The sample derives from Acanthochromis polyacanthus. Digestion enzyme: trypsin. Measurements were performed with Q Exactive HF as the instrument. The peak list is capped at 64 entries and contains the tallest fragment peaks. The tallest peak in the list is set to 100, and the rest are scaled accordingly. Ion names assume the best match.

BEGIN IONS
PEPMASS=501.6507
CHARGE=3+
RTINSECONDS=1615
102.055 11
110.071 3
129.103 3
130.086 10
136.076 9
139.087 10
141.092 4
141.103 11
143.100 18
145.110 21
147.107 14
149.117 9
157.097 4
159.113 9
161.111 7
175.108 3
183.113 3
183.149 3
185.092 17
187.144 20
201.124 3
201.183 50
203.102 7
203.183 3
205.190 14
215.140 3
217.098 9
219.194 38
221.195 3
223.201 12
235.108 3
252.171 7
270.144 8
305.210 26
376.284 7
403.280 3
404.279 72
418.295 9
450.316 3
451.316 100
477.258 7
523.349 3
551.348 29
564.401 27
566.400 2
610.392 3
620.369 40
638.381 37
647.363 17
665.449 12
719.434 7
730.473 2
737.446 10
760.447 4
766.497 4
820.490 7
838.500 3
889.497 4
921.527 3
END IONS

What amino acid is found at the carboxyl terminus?
Lysine, K.

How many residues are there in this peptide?
Peptide length = 8 residues.

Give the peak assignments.
int. TT-CO 175.108; int. VT-H2O 183.113; int. TT-H2O 185.092; int. TI-CO 187.144; int. VT 201.124; int. TT 203.102; int. TI 215.140; int. FS-H2O 217.098; int. FS 235.108; whole tag 305.210; a1 376.284; b1 404.279; y1 451.316; a2 523.349; b2 551.348; y2 564.401; a3 610.392; b3-H2O 620.369; b3 638.381; y3 665.449; b4-H2O 719.434; b4 737.446; y4 766.497; b5-H2O 820.490; b5 838.500; b6-H2O 921.527

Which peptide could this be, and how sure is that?
(itraq8)-VFSVTTIK(itraq8) 0.99

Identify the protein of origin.
Synaptic vesicle glycoprotein 2A (A0A3Q1ETM2), residues 387 to 394; number of other genes with the same peptide: 1.

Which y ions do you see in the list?
y1, y2, y3 and y4.

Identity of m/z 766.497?
The signal at m/z 766.497 is annotated y4: the last 4 residues (TTIK), charge 1+.